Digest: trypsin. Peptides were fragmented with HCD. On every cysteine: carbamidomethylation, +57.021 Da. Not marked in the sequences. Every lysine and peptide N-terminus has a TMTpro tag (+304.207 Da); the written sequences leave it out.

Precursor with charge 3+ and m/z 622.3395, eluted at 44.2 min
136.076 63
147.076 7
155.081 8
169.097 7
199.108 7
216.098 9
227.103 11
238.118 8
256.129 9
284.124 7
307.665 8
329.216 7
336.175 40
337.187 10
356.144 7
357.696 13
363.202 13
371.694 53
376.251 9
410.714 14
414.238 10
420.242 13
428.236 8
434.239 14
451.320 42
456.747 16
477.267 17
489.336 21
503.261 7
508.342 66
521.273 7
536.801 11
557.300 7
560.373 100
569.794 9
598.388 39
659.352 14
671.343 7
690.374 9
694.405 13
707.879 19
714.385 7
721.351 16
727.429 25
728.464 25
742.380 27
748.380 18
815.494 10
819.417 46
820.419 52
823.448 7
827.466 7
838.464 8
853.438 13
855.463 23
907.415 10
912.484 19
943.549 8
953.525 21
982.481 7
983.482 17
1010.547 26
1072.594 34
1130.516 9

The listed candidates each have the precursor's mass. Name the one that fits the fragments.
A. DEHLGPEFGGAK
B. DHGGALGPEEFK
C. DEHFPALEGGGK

Candidate B, DHGGALGPEEFK.

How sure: 0.99
Fragment matches:
451.320,y1
598.388,y2
727.429,y3
953.525,y5
477.267,y5^2+
1010.547,y6
420.242,b1
557.300,b2
307.665,b3^2+
671.343,b4
336.175,b4^2+
742.380,b5
371.694,b5^2+
855.463,b6
428.236,b6^2+
912.484,b7
456.747,b7^2+
569.794,b9^2+
838.464,y4-H2O
714.385,y11-H2O^2+
827.466,a6
284.124,int. GPE
356.144,int. PEE